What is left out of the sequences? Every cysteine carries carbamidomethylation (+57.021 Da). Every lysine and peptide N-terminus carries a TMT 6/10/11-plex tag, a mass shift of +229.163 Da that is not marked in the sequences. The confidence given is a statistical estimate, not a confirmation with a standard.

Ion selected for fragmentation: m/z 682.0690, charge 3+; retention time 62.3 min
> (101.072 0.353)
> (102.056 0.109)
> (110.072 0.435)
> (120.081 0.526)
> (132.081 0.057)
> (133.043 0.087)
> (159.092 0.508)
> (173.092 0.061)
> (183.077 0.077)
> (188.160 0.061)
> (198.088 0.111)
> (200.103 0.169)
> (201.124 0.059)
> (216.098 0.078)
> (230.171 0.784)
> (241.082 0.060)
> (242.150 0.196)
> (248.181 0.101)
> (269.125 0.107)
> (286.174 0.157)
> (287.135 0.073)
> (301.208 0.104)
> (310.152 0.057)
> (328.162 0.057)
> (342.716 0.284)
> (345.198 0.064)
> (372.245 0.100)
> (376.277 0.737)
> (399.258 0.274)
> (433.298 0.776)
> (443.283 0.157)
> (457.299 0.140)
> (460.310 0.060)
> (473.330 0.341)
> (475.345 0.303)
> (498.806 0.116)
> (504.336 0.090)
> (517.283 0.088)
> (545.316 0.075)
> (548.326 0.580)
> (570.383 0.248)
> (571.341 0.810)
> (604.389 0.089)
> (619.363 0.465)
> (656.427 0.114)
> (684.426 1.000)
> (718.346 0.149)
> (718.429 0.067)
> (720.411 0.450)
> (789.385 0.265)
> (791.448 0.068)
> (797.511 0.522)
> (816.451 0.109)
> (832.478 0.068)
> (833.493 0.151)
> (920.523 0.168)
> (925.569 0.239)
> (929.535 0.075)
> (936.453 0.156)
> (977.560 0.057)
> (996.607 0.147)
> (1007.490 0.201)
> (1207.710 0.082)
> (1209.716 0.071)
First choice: AAAQLLQAQSLTAN[Deamidated]GK
Posterior probability: 99%
PTMs: deamidation on N14
Molecular formula: C83[13C]8H156N22[15N]2O28
Monoisotopic mass: 2043.1730 Da
Mass error: +5.9 ppm
Intensity explained: 61%
Bonds covered: 15 of 15
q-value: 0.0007
From protein: Septin (SEPTIN10, A0A669CQ68)
Protein's organism: Oreochromis niloticus
Precursor neutral mass: 2043.185 Da
Stretches of unproven order: none
Annotation: 101.072 (imm(Q)); 173.092 (int. TA); 198.088 (int. QS-H2O); 200.103 (int. AQ); 201.124 (int. SL); 216.098 (int. QS); 230.171 (cleaved tag); 242.150 (int. QL); 269.125 (int. AQS-H2O); 286.174 (int. LTA); 287.135 (int. AQS); 301.208 (b1); 328.162 (int. QAQ); 372.245 (b2); 376.277 (y1); 433.298 (y2); 443.283 (b3); 548.326 (y3); 571.341 (b4); 619.363 (y4); 656.427 (a5); 684.426 (b5); 720.411 (y5); 797.511 (b6); 833.493 (y6); 920.523 (y7); 925.569 (b7); 996.607 (b8)

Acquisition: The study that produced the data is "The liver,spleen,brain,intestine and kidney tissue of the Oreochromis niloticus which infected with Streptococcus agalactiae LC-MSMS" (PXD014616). Sampled organism(s): Oreochromis niloticus niloticus. Experimental condition: fraction: 5. The digest was prepared with trypsin. Instrument used: Q Exactive. Fragmentation used: HCD.